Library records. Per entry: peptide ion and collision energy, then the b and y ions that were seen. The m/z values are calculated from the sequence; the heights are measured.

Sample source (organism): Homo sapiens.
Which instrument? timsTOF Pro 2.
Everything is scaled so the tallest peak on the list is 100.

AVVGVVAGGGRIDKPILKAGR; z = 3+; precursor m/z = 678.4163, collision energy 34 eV
270.1812 [24] <b3>
327.2027 [36] <b4>
377.7503 [58] <y7++>
426.2711 [39] <b5>
441.7978 [35] <y8++>
525.3395 [25] <b6>
544.3566 [28] <y5>
657.4406 [23] <y6>
719.4361 [40] <y14++>
754.4934 [44] <y7>
754.9547 [94] <y15++>
804.4888 [100] <y16++>
854.0230 [40] <y17++>
882.5338 [100] <y18++>
882.5883 [11] <y8>
932.0680 [66] <y19++>
1151.6531 [24] <b13>

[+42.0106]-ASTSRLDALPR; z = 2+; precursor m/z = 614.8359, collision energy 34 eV
272.1717 [41] <y2>
456.2929 [100] <y4>
545.2678 [34] <b5>
571.3198 [39] <y5>
684.4039 [11] <y6>
773.3788 [59] <b7>
844.4159 [47] <b8>
957.5000 [12] <b9>
1054.5527 [11] <b10>

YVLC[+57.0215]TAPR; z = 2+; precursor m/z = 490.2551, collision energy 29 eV
263.1390 [9] <b2>
272.1717 [58] <y2>
343.2088 [47] <y3>
376.2231 [19] <b3>
444.2565 [100] <y4>
604.2872 [57] <y5>
717.3712 [68] <y6>
816.4396 [30] <y7>

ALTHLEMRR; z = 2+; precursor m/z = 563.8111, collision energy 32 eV
423.2350 [14] <b4>
462.2606 [45] <y3>
591.3032 [100] <y4>
665.3617 [70] <b6>
704.3872 [31] <y5>
841.4461 [73] <y6>
942.4938 [77] <y7>

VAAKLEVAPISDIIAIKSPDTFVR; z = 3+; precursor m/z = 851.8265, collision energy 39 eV
475.2587 [42] <y8++>
483.3289 [23] <b5>
522.3035 [40] <y4>
531.8007 [11] <y9++>
567.3193 [47] <y10++>
597.8401 [64] <b12++>
612.3715 [23] <b6>
637.3304 [68] <y5>
654.3821 [47] <b13++>
680.4034 [32] <y12++>
710.9241 [74] <b14++>
711.4399 [100] <b7>
734.3832 [47] <y6>
746.4427 [32] <b15++>
782.4771 [11] <b8>
802.9847 [24] <b16++>
821.4152 [60] <y7>
879.5298 [43] <b9>
886.5013 [38] <y16++>
922.0198 [64] <y17++>
949.5101 [24] <y8>
971.5540 [11] <y18++>
1036.0753 [37] <y19++>
1062.5942 [13] <y9>
1067.1119 [11] <b21++>
1092.6173 [67] <y20++>
1133.6313 [12] <y10>
1190.1803 [67] <b23++>
1194.6729 [27] <b12>
1246.7155 [32] <y11>
1307.7570 [46] <b13>
1420.8409 [76] <b14>
1561.8584 [11] <y14>
1674.9425 [55] <y15>

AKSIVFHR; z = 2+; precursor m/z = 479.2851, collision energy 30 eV
200.1394 [60] <b2>
312.1779 [26] <y2>
400.2554 [55] <b4>
459.2463 [76] <y3>
558.3147 [100] <y4>
671.3987 [20] <y5>
758.4308 [59] <y6>
886.5258 [37] <y7>

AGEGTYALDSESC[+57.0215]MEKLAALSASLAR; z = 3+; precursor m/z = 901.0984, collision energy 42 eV
246.1561 [10] <y2>
258.1085 [23] <b3>
315.1299 [12] <b4>
416.1776 [12] <b5>
446.2722 [79] <y4>
517.3093 [49] <y5>
550.8430 [22] <y11++>
579.2409 [50] <b6>
604.3413 [43] <y6>
615.3643 [47] <y12++>
650.2780 [20] <b7>
680.8845 [27] <y13++>
717.4254 [10] <y7>
760.8998 [21] <y14++>
763.3621 [10] <b8>
788.4625 [34] <y8>
804.4158 [21] <y15++>
859.4996 [43] <y9>
868.9371 [37] <y16++>
878.3890 [24] <b9>
912.4531 [11] <y17++>
969.9666 [62] <y18++>
972.5837 [10] <y10>
1026.5087 [100] <y19++>
1049.4771 [34] <b20++>
1062.0272 [88] <y20++>
1094.4636 [49] <b11>
1143.5588 [41] <y21++>
1181.4957 [26] <b12>
1194.0826 [46] <y22++>
1222.5934 [26] <y23++>
1229.7212 [28] <y12>
1607.8243 [32] <y15>

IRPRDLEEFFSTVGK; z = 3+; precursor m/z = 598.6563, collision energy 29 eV
303.2027 [30] <y3>
491.2824 [55] <y5>
505.2749 [41] <b8++>
578.7979 [100] <y10++>
578.8091 [32] <b9++>
638.3508 [32] <y6>
638.3733 [26] <b5>
652.3433 [51] <b10++>
695.8593 [33] <b11++>
746.3832 [12] <b12++>
785.4192 [50] <y7>
795.9174 [55] <b13++>
824.4281 [12] <b14++>

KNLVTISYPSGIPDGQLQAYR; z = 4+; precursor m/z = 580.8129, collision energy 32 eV
269.1426 [11] <y4++>
325.6847 [26] <y5++>
356.2292 [19] <b3>
418.2247 [13] <y7++>
460.2660 [4] <b8++>
580.8066 [42] <y10++>
580.8192 [15] <b11++>
609.3173 [14] <y11++>
650.3621 [100] <y5>
835.4421 [8] <y7>

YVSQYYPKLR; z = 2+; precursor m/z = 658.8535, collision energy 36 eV
263.1390 [40] <b2>
288.2030 [23] <y2>
350.1711 [25] <b3>
416.2980 [10] <y3>
513.3508 [73] <y4>
641.2930 [52] <b5>
676.4141 [35] <y5>
839.4774 [100] <y6>
967.5359 [43] <y7>
1054.5680 [51] <y8>
1153.6365 [44] <y9>

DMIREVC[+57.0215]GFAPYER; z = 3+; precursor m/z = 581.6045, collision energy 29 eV
234.1161 [38] <y3++>
304.1616 [46] <y2>
318.1610 [34] <y5++>
360.1588 [19] <b3>
452.7044 [22] <b7++>
467.2249 [17] <y3>
516.2599 [9] <b4>
564.2776 [100] <y4>
635.3148 [77] <y5>
645.3025 [8] <b5>
692.3273 [43] <y11++>
744.3709 [39] <b6>
748.8694 [8] <y12++>
782.3832 [50] <y6>
839.4046 [47] <y7>
961.4230 [17] <b8>
999.4353 [15] <y8>
1108.4915 [33] <b9>
1179.5286 [17] <b10>

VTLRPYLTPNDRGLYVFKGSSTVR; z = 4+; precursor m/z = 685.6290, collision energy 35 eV
367.7114 [33] <y7++>
375.2350 [26] <y3>
441.2456 [31] <y8++>
462.2671 [36] <y4>
490.7798 [24] <y9++>
549.2991 [32] <y5>
572.3115 [19] <y10++>
606.3206 [100] <y6>
734.4155 [47] <y7>
735.4148 [75] <y13++>
798.9465 [49] <b14++>
843.5087 [32] <b7>
849.9497 [23] <y15++>
880.4781 [21] <b15++>
881.4839 [12] <y8>
898.4761 [33] <y16++>
930.0123 [21] <b16++>
944.5564 [11] <b8>
1003.5466 [40] <b17++>
1213.6506 [19] <y21++>
1270.6790 [19] <b11>

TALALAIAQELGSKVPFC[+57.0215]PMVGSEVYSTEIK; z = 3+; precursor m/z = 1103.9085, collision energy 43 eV
286.1761 [33] <b3>
357.2133 [28] <b4>
470.2973 [23] <b5>
490.2871 [60] <y4>
541.3344 [56] <b6>
577.3192 [42] <y5>
654.4185 [10] <b7>
684.3983 [43] <b14++>
720.3580 [24] <y13++>
725.4556 [21] <b8>
733.9325 [62] <b15++>
740.3825 [13] <y6>
800.3733 [39] <y14++>
922.4339 [100] <y16++>
936.0084 [12] <b18++>
971.9681 [23] <y17++>
982.5568 [26] <b10>
984.5348 [27] <b19++>
1036.0156 [48] <y18++>
1055.5255 [73] <y9>
1079.5316 [10] <y19++>
1095.6409 [22] <b11>
1108.0424 [11] <y20++>
1112.5470 [11] <y10>
1152.6624 [25] <b12>
1164.5844 [95] <y21++>
1211.6154 [32] <y11>
1239.6943 [23] <b13>
1293.1349 [39] <y23++>
1328.6534 [62] <y24++>
1367.7893 [24] <b14>
1385.1956 [20] <y25++>
1439.7086 [25] <y13>
1466.8577 [24] <b15>
1512.7747 [35] <y28++>
1599.7393 [21] <y14>

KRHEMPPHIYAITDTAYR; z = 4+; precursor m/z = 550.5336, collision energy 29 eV
338.1823 [20] <y2>
409.2194 [36] <y3>
438.7291 [37] <b7++>
507.2585 [65] <b8++>
510.2671 [45] <y4>
551.3049 [48] <b4>
563.8005 [22] <b9++>
625.2940 [26] <y5>
645.3322 [100] <b10++>
680.8508 [20] <b11++>
682.3453 [9] <b5>
726.3417 [36] <y6>
779.3981 [8] <b6>
839.4258 [8] <y7>
910.4629 [32] <y8>
931.4725 [24] <b16++>